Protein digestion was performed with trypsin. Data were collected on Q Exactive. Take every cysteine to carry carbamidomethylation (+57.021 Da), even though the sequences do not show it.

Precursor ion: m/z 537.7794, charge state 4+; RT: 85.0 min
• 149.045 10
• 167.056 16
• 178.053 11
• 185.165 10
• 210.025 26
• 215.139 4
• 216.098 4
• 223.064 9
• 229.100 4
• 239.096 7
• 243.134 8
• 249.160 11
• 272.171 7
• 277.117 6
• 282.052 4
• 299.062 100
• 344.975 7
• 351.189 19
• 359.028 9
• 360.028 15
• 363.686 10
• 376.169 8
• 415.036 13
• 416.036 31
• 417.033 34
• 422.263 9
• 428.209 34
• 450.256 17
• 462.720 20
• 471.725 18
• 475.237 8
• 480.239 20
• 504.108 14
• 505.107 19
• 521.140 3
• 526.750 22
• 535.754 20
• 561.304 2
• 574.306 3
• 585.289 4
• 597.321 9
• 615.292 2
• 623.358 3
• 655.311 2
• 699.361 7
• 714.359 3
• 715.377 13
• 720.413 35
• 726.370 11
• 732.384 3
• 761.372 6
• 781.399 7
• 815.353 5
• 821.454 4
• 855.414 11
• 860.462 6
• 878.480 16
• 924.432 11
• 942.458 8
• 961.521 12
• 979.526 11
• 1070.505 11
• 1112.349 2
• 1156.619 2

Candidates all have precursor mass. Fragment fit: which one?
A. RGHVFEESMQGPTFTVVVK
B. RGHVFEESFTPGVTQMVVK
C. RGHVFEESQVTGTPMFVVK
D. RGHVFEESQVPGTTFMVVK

C, which is RGHVFEESQVTGTPMFVVK. Matched b and y ion counts: 9 for A, 9 for B, 16 for C and 14 for D.

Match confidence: 99%
Fragment assignments:
* 720.413 = y6
* 428.209 = b7²⁺
* 526.750 = b9-H2O²⁺
* 535.754 = b9²⁺
* 462.720 = b8-H2O²⁺
* 351.189 = b3
* 471.725 = b8²⁺
* 450.256 = b4
* 878.480 = y8
* 961.521 = y9-H2O
* 726.370 = b6
* 1070.505 = b9
* 855.414 = b7
* 924.432 = b8-H2O
* 979.526 = y9
* 363.686 = b6²⁺
* 422.263 = a4
* 597.321 = b5
* 475.237 = PMFV internal
* 376.169 = PMF internal
* 860.462 = y8-H2O
* 585.289 = b10²⁺
* 821.454 = y7
* 623.358 = y5
* 574.306 = PMFVV internal
* 655.311 = b12-H2O²⁺